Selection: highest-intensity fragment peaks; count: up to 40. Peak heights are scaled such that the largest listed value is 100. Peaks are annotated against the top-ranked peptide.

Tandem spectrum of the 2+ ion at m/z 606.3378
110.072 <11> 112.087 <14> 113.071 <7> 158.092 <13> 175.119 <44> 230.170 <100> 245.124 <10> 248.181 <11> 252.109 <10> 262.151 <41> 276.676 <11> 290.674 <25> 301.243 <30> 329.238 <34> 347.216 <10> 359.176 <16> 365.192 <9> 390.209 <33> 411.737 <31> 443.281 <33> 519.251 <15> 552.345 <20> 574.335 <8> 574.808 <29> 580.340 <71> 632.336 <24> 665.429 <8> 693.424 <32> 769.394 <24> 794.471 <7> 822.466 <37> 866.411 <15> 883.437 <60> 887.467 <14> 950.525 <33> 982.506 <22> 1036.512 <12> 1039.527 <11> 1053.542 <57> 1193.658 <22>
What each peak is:
110.07  immonium H
112.09  immonium R-NH3
158.09  y1-NH3
175.12  y1
230.17  cleaved tag
245.12  y2-NH3
252.11  internal NH
262.15  y2
301.24  a1
329.24  b1
347.22  b4²⁺
365.19  internal NHL
390.21  y3
411.74  b5²⁺
443.28  b2
519.25  y4
552.35  a3
580.34  b3
632.34  y5
665.43  a4
693.42  b4
769.39  y6
794.47  a5
822.47  b5
866.41  y7-NH3
883.44  y7
950.53  b6
Peptide: [+229.1629]-VNHLEQSR
Certainty: very high
Mods: a TMT 6/10/11-plex tag on the N-terminus
Elemental formula: C48[13C]4H87N16[15N]O16
Explained intensity: 76%
Bonds covered: 7 of 7
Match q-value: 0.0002

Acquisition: The origin of the sample is Staphylococcus aureus. The peptides come from proteins digested with trypsin. Instrument for these spectra: Q Exactive.